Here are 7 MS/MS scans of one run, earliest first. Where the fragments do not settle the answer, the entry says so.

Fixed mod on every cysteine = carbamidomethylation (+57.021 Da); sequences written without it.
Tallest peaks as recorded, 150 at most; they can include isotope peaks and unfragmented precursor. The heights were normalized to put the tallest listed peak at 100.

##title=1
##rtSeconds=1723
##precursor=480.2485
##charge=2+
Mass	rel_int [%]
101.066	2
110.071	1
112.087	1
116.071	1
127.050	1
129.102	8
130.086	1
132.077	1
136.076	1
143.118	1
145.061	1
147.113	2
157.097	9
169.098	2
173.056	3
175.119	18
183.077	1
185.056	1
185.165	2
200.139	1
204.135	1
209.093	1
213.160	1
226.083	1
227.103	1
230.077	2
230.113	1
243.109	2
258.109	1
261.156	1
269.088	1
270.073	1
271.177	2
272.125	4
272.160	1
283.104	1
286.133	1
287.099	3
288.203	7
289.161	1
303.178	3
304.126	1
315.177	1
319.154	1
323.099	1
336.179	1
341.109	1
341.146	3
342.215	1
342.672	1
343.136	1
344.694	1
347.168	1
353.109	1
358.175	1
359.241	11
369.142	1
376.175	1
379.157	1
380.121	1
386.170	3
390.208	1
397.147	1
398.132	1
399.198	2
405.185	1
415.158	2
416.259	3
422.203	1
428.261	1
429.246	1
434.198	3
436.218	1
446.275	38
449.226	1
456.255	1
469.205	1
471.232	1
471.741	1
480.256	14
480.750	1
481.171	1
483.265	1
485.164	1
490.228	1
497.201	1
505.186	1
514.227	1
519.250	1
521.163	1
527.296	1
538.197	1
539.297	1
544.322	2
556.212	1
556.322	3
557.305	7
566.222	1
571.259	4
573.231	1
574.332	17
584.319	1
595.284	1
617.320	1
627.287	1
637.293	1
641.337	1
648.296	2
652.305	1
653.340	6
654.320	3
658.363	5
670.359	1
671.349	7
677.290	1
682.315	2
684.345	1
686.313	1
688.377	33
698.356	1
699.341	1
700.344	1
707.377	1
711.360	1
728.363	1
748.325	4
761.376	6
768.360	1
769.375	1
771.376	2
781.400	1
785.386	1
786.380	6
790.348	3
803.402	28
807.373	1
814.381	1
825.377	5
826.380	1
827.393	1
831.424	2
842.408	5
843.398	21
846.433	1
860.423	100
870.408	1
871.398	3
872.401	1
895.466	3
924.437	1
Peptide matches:
- VGDNQSAIR (99%)
Error: -0.8 ppm
Bond coverage: 8 of 8
Explained peaks:
860.42: y8
446.28: y4
688.38: y6
803.40: y7
843.40: y8-NH3
175.12: y1
574.33: y5
359.24: y3
157.10: b2
129.10: a2
557.31: y5-NH3
288.20: y2
671.35: y6-NH3
786.38: y7-NH3
842.41: y8-H2O
272.13: b3
556.32: y5-H2O
386.17: b4
173.06: internal-GD
287.10: internal-GDN
230.08: internal-DN
271.18: y2-NH3
243.11: internal-NQ
415.16: internal-GDNQ
497.20: b5-NH3
422.20: y8-NH3 2+
785.39: b8
471.74: precursor-NH3 2+
145.06: internal-GD-CO
429.25: y4-NH3
369.14: b4-NH3
514.23: b5
428.26: y4-H2O
358.18: a4
768.36: b8-NH3
342.22: y3-NH3
670.36: y6-H2O
344.69: y6 2+
336.18: y6-NH3 2+
112.09: imm(R-NH3)
272.16: internal-SAI

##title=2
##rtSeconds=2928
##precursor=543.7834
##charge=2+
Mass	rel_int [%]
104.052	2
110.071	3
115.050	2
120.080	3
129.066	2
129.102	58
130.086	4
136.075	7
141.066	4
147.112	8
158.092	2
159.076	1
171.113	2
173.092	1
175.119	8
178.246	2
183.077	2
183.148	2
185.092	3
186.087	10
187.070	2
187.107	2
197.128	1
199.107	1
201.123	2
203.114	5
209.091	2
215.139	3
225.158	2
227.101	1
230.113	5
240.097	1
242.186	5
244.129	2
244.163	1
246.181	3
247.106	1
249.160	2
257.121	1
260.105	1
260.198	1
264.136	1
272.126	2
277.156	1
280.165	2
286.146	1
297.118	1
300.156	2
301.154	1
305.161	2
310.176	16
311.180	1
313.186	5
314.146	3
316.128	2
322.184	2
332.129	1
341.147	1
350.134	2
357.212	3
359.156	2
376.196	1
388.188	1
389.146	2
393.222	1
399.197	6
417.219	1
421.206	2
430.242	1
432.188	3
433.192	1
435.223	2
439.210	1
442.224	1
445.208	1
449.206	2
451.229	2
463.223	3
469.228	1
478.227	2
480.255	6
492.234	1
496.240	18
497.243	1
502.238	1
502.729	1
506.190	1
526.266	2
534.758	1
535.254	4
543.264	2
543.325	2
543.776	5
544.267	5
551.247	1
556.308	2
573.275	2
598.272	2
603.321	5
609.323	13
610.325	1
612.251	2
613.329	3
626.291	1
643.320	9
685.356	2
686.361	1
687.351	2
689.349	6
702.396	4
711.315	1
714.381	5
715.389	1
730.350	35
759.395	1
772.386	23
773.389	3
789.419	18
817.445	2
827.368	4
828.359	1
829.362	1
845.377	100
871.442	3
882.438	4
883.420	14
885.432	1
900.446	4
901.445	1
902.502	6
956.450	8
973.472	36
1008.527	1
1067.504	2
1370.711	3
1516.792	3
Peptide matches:
- LKDSYSAFR (99%)
Error: +1.6 ppm
Bond coverage: 8 of 8
Explained peaks:
845.38: y7
973.47: y8
730.35: y6
643.32: y5
175.12: y1
956.45: y8-NH3
136.08: imm(Y)
480.26: y4
242.19: b2
827.37: y7-H2O
357.21: b3
120.08: imm(F)
225.16: b2-NH3
158.09: y1-NH3
322.18: y2
305.16: y2-NH3
376.20: y3-NH3
626.29: y5-NH3
393.22: y3

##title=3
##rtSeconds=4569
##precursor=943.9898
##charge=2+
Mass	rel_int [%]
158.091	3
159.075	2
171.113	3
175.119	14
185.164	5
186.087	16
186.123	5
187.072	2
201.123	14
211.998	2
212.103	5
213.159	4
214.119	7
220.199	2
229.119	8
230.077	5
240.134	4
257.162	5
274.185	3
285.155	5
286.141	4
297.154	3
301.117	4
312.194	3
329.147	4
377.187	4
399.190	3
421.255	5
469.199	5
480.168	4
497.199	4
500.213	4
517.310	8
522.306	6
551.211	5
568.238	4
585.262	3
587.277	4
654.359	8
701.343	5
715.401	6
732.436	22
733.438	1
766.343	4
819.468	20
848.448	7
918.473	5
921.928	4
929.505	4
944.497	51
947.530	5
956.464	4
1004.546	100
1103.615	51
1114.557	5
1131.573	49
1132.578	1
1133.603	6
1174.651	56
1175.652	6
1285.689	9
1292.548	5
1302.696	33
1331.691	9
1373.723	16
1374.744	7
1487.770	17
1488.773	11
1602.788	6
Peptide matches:
- ANVNDAQAVGQSPITFVR (99%)
Error: +0.2 ppm
Bond coverage: 14 of 17
Explained peaks:
1004.55: y9
1174.65: y11
1103.62: y10
1302.70: y12
732.44: y6
819.47: y7
186.09: b2
175.12: y1
1285.69: y12-NH3
214.12: internal-NV
715.40: y6-NH3
522.31: y4
1175.65: y11 isotope
947.53: y8
230.08: internal-ND
285.16: b3
257.16: a3
421.26: y3
186.12: internal-NV-CO
929.51: y8-H2O
568.24: b6-NH3
766.34: b8-H2O
497.20: b5-NH3
329.15: internal-VND
585.26: b6
399.19: b4
171.11: internal-AV
274.19: y2
158.09: a2
187.07: internal-DA
159.08: internal-DA-CO
733.44: y6 isotope

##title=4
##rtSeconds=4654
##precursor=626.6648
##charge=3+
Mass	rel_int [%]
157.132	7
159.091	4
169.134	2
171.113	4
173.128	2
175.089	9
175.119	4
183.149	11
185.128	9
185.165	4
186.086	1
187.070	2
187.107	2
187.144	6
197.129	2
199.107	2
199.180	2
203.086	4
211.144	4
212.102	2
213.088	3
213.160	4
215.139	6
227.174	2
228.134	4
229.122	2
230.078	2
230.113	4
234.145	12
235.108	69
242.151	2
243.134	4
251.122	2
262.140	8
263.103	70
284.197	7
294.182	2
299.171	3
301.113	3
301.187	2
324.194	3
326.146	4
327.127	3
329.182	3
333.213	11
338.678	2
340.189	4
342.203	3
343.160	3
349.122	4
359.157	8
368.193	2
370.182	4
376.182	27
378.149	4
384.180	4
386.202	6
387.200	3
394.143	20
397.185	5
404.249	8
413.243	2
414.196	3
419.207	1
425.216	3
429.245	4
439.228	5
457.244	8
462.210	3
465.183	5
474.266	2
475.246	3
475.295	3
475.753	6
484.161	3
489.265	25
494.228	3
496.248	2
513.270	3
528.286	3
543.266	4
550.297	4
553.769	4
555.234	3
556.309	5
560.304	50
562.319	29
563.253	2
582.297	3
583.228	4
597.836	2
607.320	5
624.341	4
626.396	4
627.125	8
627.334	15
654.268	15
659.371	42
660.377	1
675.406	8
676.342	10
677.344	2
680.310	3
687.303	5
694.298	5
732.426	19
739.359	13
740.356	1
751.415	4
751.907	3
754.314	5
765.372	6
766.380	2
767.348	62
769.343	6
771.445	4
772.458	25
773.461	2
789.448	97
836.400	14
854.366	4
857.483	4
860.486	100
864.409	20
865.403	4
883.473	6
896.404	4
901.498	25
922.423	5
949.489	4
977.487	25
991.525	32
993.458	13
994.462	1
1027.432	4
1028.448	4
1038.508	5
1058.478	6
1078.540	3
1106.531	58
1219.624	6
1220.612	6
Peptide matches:
- IAVEHGCPLEIVAINDK (99%)
Error: +0.5 ppm
Bond coverage: 14 of 16
Explained peaks:
767.35: b7
1106.53: b10
560.30: y5
659.37: y6
376.18: y3
977.49: b9
772.46: y7
489.27: y4
901.50: y8
864.41: b8
739.36: a7
185.13: b2
262.14: y2
359.16: y3-NH3
157.13: a2
284.20: b3
1219.62: b11
607.32: b6
550.30: b5
553.77: b10 2+
384.18: b7 2+
949.49: a9
340.19: internal-PLE
484.16: internal-EHGC
299.17: internal-AIN
324.19: internal-EIV-H2O
1078.54: a10
414.20: internal-AIND
343.16: internal-IND
751.91: b14 2+
342.20: internal-EIV
413.24: b4
773.46: y7 isotope
660.38: y6 isotope
740.36: a7 isotope
Probable second peptide in the scan: DFMAGGISAAVSK [z=2] - y2 234.15, b2 263.10, y3 333.21, b3 394.14, y4 404.25, b4 465.18, y6 562.32, y7 675.41, y8 732.43, y9 789.45, y10 860.49, y11 991.53

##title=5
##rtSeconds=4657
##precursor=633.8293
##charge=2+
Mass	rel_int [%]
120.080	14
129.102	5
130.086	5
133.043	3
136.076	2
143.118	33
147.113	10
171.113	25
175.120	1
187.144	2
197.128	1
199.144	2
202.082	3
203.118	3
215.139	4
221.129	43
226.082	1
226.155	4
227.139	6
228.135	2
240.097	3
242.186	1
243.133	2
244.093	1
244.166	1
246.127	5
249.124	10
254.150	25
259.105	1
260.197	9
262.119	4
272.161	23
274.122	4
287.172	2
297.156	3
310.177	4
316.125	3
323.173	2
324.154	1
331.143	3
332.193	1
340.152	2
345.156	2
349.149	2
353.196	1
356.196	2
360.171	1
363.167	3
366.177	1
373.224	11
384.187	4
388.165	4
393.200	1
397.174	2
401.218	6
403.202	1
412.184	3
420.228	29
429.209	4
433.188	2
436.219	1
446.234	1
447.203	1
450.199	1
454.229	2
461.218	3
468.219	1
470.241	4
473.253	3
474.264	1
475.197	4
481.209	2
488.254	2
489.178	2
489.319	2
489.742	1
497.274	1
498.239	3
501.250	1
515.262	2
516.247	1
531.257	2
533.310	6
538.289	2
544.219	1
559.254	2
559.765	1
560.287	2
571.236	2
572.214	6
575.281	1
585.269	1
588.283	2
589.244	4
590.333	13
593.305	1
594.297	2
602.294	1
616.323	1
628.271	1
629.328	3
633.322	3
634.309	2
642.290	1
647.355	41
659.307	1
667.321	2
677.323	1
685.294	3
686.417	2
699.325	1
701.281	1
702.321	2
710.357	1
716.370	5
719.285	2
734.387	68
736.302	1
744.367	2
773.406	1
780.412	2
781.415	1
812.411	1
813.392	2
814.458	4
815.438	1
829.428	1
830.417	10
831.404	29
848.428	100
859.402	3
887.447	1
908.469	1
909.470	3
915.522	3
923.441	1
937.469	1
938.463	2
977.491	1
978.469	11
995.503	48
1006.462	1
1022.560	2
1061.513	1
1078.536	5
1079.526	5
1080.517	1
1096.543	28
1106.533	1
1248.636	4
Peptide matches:
- GLTFNSGGLCLK (35%)
- GLTFNSGGLCIK (30%)
- GITFNSGGLCLK (30%)
I/L variants: identical fragment masses.
Explained peaks, taking the likeliest candidate:
848.43: y8
734.39: y7
995.50: y9
221.13: internal-TF-CO
647.36: y6
143.12: a2
831.40: y8-NH3
420.23: y3
1096.54: y10
171.11: b2
254.15: b3-H2O
272.16: b3
120.08: imm(F)
590.33: y5
978.47: y9-NH3
147.11: y1
249.12: internal-TF
260.20: y2
533.31: y4
401.22: b4-H2O
246.13: internal-LC-CO
1079.53: y10-NH3
1078.54: y10-H2O
129.10: y1-H2O
130.09: y1-NH3
716.37: y7-H2O
274.12: internal-LC
388.17: internal-GGLC
215.14: internal-LT
262.12: internal-FN
202.08: internal-NS
331.14: internal-GLC
133.04: imm(C(cam))
363.17: internal-TFN
316.13: internal-NSGG
228.14: internal-GGL
345.16: internal-TFN-H2O
515.26: b5-H2O
349.15: internal-FNS
187.14: internal-LT-CO
489.74: y9-NH3 2+
244.17: a3
829.43: b9-H2O
977.49: y9-H2O
516.25: b5-NH3
677.32: b7
242.19: y2-H2O
403.20: y3-NH3
602.29: b6-H2O
259.11: internal-NSG
450.20: internal-TFNS
197.13: internal-LT-H2O

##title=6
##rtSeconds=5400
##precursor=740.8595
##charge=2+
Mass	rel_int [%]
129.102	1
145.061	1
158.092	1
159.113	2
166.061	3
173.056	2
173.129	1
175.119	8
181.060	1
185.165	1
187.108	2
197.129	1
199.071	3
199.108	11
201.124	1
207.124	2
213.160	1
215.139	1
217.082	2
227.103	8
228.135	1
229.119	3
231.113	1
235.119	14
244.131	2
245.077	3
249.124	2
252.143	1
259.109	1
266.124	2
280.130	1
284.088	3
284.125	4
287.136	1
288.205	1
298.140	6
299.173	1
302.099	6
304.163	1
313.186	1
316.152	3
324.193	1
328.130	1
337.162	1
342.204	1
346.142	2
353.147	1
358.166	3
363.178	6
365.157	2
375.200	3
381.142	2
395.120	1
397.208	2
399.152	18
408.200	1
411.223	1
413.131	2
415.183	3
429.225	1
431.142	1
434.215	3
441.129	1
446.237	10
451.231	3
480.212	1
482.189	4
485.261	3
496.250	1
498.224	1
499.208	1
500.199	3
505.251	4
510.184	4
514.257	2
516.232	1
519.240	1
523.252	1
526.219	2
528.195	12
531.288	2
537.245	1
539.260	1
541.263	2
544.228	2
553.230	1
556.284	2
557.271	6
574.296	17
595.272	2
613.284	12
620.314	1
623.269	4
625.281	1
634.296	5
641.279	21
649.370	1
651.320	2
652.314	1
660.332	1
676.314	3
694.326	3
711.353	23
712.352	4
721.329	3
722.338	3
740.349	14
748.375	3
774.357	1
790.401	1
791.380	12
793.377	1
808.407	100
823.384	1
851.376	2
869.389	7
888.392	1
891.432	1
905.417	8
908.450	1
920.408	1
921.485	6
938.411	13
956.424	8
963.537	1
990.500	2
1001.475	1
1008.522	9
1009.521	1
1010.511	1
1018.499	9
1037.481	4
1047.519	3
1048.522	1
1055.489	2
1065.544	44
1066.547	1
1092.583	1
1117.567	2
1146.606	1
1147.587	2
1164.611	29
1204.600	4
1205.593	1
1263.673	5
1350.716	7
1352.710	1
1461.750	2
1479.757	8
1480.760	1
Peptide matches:
- EFSVLNMENEIR (90%)
Error: +1.1 ppm
Bond coverage: 9 of 11
Explained peaks:
791.38: y6
1018.50: y8
905.42: y7
175.12: y1
1204.60: y10
1117.57: y9
346.14: b3-H2O
249.12: a2
531.29: y4
660.33: y5
888.39: y7-NH3
1205.59: y10 isotope
288.21: y2
259.11: b2-H2O
1001.48: y8-NH3
158.09: y1-NH3

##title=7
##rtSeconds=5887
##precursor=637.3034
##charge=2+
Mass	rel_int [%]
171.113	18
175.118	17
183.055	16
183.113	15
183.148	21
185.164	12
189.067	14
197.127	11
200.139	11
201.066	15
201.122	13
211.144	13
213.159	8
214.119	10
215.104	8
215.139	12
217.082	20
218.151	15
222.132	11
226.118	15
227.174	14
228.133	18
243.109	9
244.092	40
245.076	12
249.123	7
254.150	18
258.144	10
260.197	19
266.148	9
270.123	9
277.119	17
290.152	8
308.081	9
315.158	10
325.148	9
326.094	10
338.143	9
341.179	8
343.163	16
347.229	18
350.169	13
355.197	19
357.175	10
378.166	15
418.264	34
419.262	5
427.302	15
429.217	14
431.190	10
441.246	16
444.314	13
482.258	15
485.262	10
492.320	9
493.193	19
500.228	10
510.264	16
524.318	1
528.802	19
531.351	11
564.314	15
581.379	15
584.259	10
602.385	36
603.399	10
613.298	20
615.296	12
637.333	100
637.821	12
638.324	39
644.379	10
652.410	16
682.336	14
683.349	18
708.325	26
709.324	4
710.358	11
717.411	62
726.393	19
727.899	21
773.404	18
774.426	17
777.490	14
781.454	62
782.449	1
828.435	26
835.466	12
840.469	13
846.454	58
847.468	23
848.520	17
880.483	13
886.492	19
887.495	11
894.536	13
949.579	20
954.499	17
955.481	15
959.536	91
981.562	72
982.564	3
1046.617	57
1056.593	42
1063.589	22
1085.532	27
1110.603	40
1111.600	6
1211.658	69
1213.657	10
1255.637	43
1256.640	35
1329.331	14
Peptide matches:
- GMMDLIMYTAK (90%)
Error: +0.5 ppm
Bond coverage: 6 of 10
Explained peaks:
1085.53: y9
613.30: y5
726.39: y6
954.50: y8
482.26: y4
218.15: y2
189.07: b2
201.12: y2-NH3
200.14: y2-H2O

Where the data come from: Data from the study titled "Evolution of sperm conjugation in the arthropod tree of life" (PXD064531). The sample: organism: Cuerna striata; material: spermatostyles (pooled from several males); extract: SDS-PAGE gel slice, in-gel tryptic digest; fraction: gel slice 3. The proteins had been digested by trypsin. What were the spectra measured on? Orbitrap Fusion Lumos.